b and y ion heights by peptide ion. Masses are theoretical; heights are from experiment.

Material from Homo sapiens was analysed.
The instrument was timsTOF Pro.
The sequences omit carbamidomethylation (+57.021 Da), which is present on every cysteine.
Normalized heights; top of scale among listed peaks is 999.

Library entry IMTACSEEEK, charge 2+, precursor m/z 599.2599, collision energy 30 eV
* 276.155 (999) "y2"
* 346.180 (672) "b3"
* 534.241 (563) "y4"
* 621.273 (327) "y5"
* 781.303 (699) "y6"
* 793.322 (400) "b7"
* 852.340 (245) "y7"
* 953.388 (445) "y8"

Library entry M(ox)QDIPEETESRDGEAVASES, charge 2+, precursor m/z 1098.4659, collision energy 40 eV
* 391.128 (430) "b3"
* 393.162 (878) "y4"
* 492.230 (420) "y5"
* 504.212 (999) "b4"
* 563.267 (765) "y6"
* 749.331 (681) "y8"
* 859.350 (747) "b7"
* 864.358 (541) "y9"
* 1020.459 (775) "y10"
* 1089.440 (215) "b9"

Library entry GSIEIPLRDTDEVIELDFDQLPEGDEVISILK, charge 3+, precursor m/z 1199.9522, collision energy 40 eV
* 260.197 (999) "y2"
* 460.313 (377) "y4"
* 600.330 (857) "y11^2"
* 710.408 (377) "b7"
* 769.907 (606) "b14^2"
* 834.428 (606) "b15^2"
* 948.483 (453) "b17^2"
* 966.004 (464) "y17^2"
* 1199.652 (906) "y11"
* 1200.102 (377) "b21^2"
* 1258.636 (126) "y22^2"
* 1312.736 (300) "y12"

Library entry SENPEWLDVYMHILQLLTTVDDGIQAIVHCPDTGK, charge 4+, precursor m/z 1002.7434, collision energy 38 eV
* 217.082 (388) "b2"
* 305.182 (474) "y3"
* 331.125 (956) "b3"
* 517.262 (402) "y5"
* 557.220 (575) "b5"
* 669.845 (999) "y12^2"
* 677.292 (431) "y6"
* 698.356 (970) "y13^2"
* 743.299 (618) "b6"
* 755.870 (481) "y14^2"
* 813.383 (848) "y15^2"
* 814.351 (402) "y7"
* 856.384 (302) "b7"
* 862.917 (791) "y16^2"
* 913.420 (704) "y8"
* 913.441 (546) "y17^2"
* 963.965 (597) "y18^2"
* 984.980 (726) "b16^2"
* 1020.507 (712) "y19^2"
* 1026.504 (446) "y9"
* 1041.522 (474) "b17^2"
* 1077.049 (755) "y20^2"
* 1092.046 (704) "b18^2"
* 1097.541 (295) "y10"
* 1142.570 (158) "b19^2"
* 1254.162 (625) "y23^2"

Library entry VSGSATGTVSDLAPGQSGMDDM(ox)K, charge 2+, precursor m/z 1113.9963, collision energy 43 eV
* 524.202 (640) "y4"
* 661.315 (999) "b8"
* 799.296 (576) "y7"
* 1081.429 (423) "y10"
* 1146.564 (467) "b13"

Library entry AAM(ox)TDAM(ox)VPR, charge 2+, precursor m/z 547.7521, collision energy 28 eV
* 371.240 (807) "y3"
* 506.192 (999) "b5"
* 589.313 (910) "y5"
* 704.340 (873) "y6"
* 823.332 (363) "b8"

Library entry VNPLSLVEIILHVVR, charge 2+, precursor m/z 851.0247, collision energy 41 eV
* 214.119 (466) "b2"
* 274.187 (303) "y2"
* 311.171 (667) "b3"
* 373.256 (230) "y3"
* 424.255 (410) "b4"
* 510.315 (833) "y4"
* 511.287 (340) "b5"
* 623.399 (999) "y5"
* 624.372 (434) "b6"
* 723.440 (244) "b7"
* 736.483 (311) "y6"
* 849.567 (573) "y7"
* 852.483 (279) "b8"
* 965.567 (212) "b9"
* 978.609 (268) "y8"
* 1077.678 (873) "y9"
* 1078.651 (321) "b10"
* 1190.762 (273) "y10"
* 1191.735 (222) "b11"
* 1277.794 (399) "y11"
* 1390.878 (147) "y12"
* 1487.931 (104) "y13"

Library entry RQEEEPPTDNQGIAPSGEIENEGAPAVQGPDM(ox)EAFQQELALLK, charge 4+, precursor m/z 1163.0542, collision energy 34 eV
* 260.197 (761) "y2"
* 373.281 (497) "y3"
* 407.755 (723) "y7^2"
* 444.318 (320) "y4"
* 471.785 (999) "y8^2"
* 545.319 (601) "y9^2"
* 557.402 (767) "y5"
* 580.837 (905) "y10^2"
* 662.792 (844) "b11^2"
* 672.295 (281) "b5"
* 686.445 (342) "y6"
* 718.876 (558) "y12^2"
* 747.845 (668) "b13^2"
* 783.363 (745) "b14^2"
* 814.503 (386) "y7"
* 824.916 (309) "y14^2"
* 853.427 (50) "y15^2"
* 917.456 (480) "y16^2"
* 942.562 (127) "y8"
* 1051.035 (574) "y19^2"
* 1082.475 (420) "b9"
* 1089.501 (353) "b20^2"
* 1089.630 (320) "y9"
* 1115.065 (309) "y21^2"
* 1236.607 (430) "y23^2"
* 1289.710 (651) "y11"
* 1324.576 (281) "b11"
* 1359.118 (464) "b26^2"
* 1408.652 (364) "b27^2"

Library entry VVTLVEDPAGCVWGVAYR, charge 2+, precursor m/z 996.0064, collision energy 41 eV
* 409.219 (520) "y3"
* 413.276 (579) "b4"
* 512.344 (495) "b5"
* 565.309 (949) "y5"
* 641.387 (504) "b6"
* 751.389 (999) "y6"
* 756.414 (588) "b7"
* 853.467 (76) "b8"
* 1426.703 (479) "b13"
* 1479.669 (243) "y13"